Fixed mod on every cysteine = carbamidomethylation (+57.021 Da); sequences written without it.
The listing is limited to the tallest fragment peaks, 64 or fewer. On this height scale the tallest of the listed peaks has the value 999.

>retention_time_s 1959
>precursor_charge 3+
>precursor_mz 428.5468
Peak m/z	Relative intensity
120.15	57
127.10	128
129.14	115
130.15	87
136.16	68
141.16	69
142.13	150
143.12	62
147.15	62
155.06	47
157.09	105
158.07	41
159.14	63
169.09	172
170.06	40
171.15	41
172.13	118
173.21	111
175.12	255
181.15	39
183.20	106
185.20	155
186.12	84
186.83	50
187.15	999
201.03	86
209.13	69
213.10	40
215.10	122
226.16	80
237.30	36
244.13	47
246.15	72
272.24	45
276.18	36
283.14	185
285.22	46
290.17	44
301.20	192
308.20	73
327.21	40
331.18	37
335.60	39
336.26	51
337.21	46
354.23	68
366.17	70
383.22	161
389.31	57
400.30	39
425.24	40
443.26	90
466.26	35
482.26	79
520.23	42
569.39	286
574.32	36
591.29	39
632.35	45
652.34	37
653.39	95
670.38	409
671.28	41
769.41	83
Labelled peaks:
ion	m/z
y1+	175.12
y2+	246.15
y3+	383.22
y4+	482.26
y5+	569.39
y6+	670.38
y7+	769.41
b2+	215.10
y1-H2O+	157.09
y3-NH3+	366.17
a2+	187.15
y6+ isotope	671.28
Putative IDs:
1. DVEGNVTSVHAR - 0.99
Modified residues: none
Precursor error: -6.2 ppm
Share of listed intensity explained: 42%
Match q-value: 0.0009
Precursor neutral mass: 1282.619 Da

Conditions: Sample origin: Prymnesium parvum. Lyophilized cells lysed in urea/SDS buffer, sonicated, reduced (DTT), alkylated (IAA), trypsin digested; nanoLC C18 (150 mm) 183-min gradient, Orbitrap Fusion positive mode, data-dependent HCD with ion-trap MS2. Sample details: strain: 12B1; material: lyophilized cell pellet; extract: tryptic peptides (urea/SDS lysate). The digestion used trypsin. Spectra were recorded on Orbitrap Fusion using HCD fragmentation. Fragments were measured at unit resolution, so match them within 0.5 m/z.